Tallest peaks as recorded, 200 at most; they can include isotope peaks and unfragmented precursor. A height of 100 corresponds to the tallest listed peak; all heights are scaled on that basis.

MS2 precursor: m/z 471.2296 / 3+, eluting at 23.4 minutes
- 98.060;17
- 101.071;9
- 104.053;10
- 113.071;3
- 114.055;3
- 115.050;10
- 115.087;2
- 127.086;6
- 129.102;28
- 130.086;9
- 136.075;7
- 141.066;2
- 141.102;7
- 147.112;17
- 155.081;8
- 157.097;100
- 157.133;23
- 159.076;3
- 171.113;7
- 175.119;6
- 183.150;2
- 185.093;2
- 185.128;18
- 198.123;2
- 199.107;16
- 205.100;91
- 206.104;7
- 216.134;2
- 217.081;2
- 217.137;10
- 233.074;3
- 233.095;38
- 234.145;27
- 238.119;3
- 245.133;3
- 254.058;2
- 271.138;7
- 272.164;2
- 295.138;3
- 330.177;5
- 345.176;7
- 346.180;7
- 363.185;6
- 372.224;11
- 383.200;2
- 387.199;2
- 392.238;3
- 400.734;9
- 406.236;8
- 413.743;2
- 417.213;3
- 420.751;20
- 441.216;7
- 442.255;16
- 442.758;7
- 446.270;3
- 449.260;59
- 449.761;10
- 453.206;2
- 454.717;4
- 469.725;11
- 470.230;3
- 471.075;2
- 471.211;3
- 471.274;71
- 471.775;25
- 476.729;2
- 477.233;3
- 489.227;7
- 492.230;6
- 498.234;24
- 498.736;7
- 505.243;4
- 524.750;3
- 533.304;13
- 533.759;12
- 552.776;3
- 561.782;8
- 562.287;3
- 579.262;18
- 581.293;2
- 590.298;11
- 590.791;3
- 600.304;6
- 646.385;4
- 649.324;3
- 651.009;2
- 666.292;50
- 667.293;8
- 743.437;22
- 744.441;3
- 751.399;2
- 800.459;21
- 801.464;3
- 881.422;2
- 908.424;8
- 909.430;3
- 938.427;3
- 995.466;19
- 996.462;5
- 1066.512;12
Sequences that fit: {"TMLASK[+114.0429]SSEESK": "99%"}
Mods: a diglycine remnant of ubiquitin on K6 | Elemental formula: C56H98N16O24S | Calculated mass: 1410.6661 Da | Share of listed intensity explained: 46% | Cleavages seen: 10 of 11 | Protein: Dedicator of cytokinesis protein 2 (Dock2, Q8C3J5) | Protein's organism: Mus musculus | Observed mass: 1410.667 Da | Residues the ladder does not order: T1-M2
Ion assignments: immonium M = 104.053, y1-H2O = 129.102, y1-NH3 = 130.086, int. AS-H2O = 141.066, y1 = 147.112, int. LA-CO = 157.133, int. AS = 159.076, int. LA = 185.128, a2 = 205.100, a2 iso1 = 206.104, y2-H2O = 216.134, int. SE = 217.081, int. ML-CO = 217.137, b2 = 233.095, y2 = 234.145, int. ML = 245.133, int. SK[+114.0429] = 330.177, y3-H2O = 345.176, b3 = 346.180, y3 = 363.185, b4 = 417.213, y7++ = 454.717, y8-H2O++ = 489.227, y4 = 492.230, y8++ = 498.234, y8++ iso1 = 498.736, y9-H2O++ = 524.750, y9++ = 533.759, y5 = 579.262, y10-H2O++ = 581.293, y10++ = 590.298, y6 = 666.292, y6 iso1 = 667.293, y7 = 908.424, y7 iso1 = 909.430, y8 = 995.466, y8 iso1 = 996.462, y9 = 1066.512

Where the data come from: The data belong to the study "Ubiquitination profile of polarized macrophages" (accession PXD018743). Sample species: Mus musculus. The sample: material: macrophages; treatment: lipopolysaccharide; extract: K-ε-GG ubiquitin remnant peptide enrichment. enzyme=trypsin. Instrument used: Q Exactive. Fragmentation used: HCD.